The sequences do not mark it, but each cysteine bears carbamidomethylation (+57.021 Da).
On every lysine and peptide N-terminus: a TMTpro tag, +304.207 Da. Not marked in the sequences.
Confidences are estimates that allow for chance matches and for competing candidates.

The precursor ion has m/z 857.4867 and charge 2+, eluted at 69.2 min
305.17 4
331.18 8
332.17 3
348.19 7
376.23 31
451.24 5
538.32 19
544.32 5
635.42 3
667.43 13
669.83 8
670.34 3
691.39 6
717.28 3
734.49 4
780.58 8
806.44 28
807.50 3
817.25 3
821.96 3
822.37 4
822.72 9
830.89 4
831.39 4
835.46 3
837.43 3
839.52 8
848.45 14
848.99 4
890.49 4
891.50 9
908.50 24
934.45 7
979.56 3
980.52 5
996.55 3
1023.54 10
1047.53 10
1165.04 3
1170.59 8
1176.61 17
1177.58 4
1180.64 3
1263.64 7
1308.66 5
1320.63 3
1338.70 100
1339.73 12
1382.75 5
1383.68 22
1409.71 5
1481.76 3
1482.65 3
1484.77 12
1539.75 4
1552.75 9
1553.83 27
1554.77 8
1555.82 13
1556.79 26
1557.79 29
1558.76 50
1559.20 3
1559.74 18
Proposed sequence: APAFDQLESK, probability 0.99
Modifications: only the fixed ones
Molecular formula: C65[13C]14H126N14[15N]4O23
Precursor error: -0.3 ppm
Bonds covered: 8 of 9
From protein: ATP synthase subunit beta (atpD, A0A291QFM2)
Position in protein: 130-139
Precursor neutral mass: 1712.959 Da
Residues whose order the peaks leave open: P2-A3
Identified fragments: {"451.24": "y1+", "538.32": "y2+", "667.43": "y3+", "780.58": "y4+", "908.50": "y5+", "1023.54": "y6+", "1170.59": "y7+", "1338.70": "y9+", "669.83": "y9++", "376.23": "b1+", "544.32": "b3+", "691.39": "b4+", "806.44": "b5+", "934.45": "b6+", "1047.53": "b7+", "1176.61": "b8+", "1263.64": "b9+", "890.49": "y5-H2O+", "891.50": "y5-NH3+", "1320.63": "y9-H2O+", "348.19": "a1+", "848.45": "parent-H2O++", "807.50": "b5+ iso1", "1177.58": "b8+ iso1", "1339.73": "y9+ iso1"}

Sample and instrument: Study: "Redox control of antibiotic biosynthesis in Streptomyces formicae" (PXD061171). The biological source of the sample is Streptomyces formicae. Recorded for this sample: material: whole-cell biomass; medium: SFM agar; time: 5 days growth. Protease used: trypsin. Fragment spectra were generated by CID and measured on Orbitrap Eclipse. Fragment masses are of low resolution, good to about 0.5 m/z.